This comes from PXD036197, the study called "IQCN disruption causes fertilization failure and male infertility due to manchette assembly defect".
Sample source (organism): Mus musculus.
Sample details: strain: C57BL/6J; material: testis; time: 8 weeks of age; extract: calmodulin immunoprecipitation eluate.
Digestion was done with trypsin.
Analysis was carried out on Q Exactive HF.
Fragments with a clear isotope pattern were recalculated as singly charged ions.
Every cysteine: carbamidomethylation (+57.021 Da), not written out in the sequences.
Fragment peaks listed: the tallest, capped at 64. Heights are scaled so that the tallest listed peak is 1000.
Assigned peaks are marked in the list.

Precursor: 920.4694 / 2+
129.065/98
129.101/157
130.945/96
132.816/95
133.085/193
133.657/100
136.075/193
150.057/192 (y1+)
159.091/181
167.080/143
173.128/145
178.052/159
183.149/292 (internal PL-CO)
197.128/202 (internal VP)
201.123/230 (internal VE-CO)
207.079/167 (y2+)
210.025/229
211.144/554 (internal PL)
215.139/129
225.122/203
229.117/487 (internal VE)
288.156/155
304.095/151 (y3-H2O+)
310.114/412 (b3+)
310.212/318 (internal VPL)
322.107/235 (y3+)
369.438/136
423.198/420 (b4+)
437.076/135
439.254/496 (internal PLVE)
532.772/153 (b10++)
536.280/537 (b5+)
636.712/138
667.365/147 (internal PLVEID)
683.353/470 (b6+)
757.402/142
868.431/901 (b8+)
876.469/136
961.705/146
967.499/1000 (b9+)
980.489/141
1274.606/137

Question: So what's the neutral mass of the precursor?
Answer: With 1.00728 as the proton mass, (m/z − 1.00728) × 2 = 1838.924 Da.

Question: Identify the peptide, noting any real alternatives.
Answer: DGHLLFGQVPLVEIDGM - 99%

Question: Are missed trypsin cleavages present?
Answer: None present.

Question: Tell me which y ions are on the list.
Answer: y1, y2 and y3.

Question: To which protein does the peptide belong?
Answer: Glutathione S-transferase A4 (Gsta4, P24472), residues 47 to 63.